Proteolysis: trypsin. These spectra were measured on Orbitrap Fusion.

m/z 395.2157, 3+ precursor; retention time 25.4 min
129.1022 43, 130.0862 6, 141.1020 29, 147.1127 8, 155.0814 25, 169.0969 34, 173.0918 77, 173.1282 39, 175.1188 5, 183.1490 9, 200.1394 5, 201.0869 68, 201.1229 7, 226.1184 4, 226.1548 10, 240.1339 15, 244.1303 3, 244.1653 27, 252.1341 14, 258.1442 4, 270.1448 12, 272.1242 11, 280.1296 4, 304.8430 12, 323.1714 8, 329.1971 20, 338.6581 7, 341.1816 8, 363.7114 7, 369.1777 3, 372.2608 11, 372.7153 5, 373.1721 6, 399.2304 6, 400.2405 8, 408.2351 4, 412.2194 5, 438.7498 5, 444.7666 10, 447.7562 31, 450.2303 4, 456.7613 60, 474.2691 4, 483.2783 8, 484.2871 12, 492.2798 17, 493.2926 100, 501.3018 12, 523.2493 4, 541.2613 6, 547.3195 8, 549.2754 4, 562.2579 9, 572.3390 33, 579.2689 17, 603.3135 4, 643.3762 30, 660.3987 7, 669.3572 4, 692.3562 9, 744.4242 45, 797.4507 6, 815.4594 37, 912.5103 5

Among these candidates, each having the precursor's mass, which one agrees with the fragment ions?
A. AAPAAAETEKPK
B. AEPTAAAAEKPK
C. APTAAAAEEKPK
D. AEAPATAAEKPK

Answer: D, AEAPATAAEKPK.

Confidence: 99%
Peak labels:
129.10,y1-H2O
130.09,y1-NH3
141.10,int(AP-CO)
147.11,y1
169.10,int(AP)
173.09,a2
201.09,b2
226.15,y2-H2O
240.13,int(APA)
244.13,a3
244.17,y2
252.13,int(PAT-H2O)
258.14,int(EK)
270.14,int(PAT)
272.12,b3
304.84,y9+++
341.18,a4
363.71,y7-H2O++
369.18,b4
372.26,y3
372.72,y7++
373.17,int(TAAE)
399.23,y8-H2O++
408.24,y8++
412.22,int(PATAA)
447.76,y9-H2O++
456.76,y9++
483.28,y10-H2O++
492.28,y10++
501.30,y4
523.25,b6-H2O
541.26,b6
572.34,y5
643.38,y6
744.42,y7
797.45,y8-H2O
815.46,y8
912.51,y9